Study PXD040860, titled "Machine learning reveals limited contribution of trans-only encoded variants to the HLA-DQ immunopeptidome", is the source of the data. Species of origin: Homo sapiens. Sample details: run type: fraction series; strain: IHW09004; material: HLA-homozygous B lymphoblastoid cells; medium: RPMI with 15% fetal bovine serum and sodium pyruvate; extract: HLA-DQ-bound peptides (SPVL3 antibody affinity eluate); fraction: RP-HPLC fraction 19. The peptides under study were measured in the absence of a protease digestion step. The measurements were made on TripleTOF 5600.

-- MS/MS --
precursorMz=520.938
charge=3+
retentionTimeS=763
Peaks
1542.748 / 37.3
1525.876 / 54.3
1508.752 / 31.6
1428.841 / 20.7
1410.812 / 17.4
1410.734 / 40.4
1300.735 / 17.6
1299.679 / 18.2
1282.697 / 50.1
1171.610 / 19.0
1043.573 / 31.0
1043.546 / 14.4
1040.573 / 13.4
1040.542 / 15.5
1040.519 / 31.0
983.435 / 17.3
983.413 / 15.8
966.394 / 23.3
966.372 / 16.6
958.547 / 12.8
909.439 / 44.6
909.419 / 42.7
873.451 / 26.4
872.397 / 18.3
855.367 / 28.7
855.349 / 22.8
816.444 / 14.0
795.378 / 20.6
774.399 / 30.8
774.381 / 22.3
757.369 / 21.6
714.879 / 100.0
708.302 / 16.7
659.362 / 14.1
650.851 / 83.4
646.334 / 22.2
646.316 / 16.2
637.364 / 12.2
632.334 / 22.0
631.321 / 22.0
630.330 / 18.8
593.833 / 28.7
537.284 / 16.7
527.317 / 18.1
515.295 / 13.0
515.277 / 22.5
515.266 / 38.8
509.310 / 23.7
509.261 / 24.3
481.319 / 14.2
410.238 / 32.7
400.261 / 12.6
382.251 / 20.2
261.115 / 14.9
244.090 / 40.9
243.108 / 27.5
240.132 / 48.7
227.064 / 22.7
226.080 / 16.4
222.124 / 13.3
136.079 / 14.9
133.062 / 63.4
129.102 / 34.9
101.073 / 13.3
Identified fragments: 133.062 y1, 240.132 b2-H2O, 243.108 y2-H2O, 244.090 y2-NH3, 261.115 y2, 410.238 b4-H2O, 509.310 b5-H2O, 515.266 parent-NH3+++, 527.317 b5, 537.284 b9++, 593.833 b10++, 637.364 b6-H2O, 650.851 b11++, 714.879 b12++, 958.547 b8, 1282.697 b11-H2O, 1410.734 b12-H2O
Top candidate: EKGLVQFRDLNQN - very strong
Modifications: none | Molecular formula: C67H109N21O22 | Theoretical neutral mass: 1559.8056 Da | Intensity explained: 39% | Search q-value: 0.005 | Source protein: V-type proton ATPase 116 kDa subunit a 2 (ATP6V0A2, Q9Y487) | Residues: 31-43